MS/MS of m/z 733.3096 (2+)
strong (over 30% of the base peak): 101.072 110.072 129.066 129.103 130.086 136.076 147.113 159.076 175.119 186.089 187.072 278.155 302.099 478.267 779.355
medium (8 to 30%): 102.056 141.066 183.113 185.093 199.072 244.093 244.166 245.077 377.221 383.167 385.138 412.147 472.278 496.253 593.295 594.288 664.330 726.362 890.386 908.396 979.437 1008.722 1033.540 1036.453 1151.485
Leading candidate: GAGEDGAEDADTVMK - 0.99
Chemical formula: C57H92N16O27S; Matched intensity: 70%; Bonds covered: 13 of 14; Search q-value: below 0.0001; Observed mass: 1464.605 Da; Order not shown by the fragments: G1-A2
Labelled peaks:
101.072  a2
102.056  E immonium
129.066  b2
129.103  y1-H2O
130.086  y1-NH3
147.113  y1
159.076  int GE-CO
186.089  b3
187.072  int GE
244.093  int DGA
245.077  int ED
278.155  y2
302.099  int GED
377.221  y3
412.147  b5-H2O
478.267  y4
593.295  y5
664.330  y6
779.355  y7
890.386  y8-H2O
908.396  y8
979.437  y9
1036.453  y10
1151.485  y11

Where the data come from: Biological source: Neurospora crassa. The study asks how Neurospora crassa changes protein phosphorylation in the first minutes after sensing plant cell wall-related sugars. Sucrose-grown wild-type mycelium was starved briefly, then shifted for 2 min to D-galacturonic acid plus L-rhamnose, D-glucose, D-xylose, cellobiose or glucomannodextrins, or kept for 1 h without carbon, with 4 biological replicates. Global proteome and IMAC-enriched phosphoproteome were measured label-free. Conditions of this sample: strain: FGSC 2489; genotype: wild type; medium: Vogel's salts, pre-grown on 2% sucrose; treatment: D-xylose; dose: 2 mM; time: 2 minute. The proteins had been digested by trypsin. The mass spectrometer used for acquisition was Q Exactive.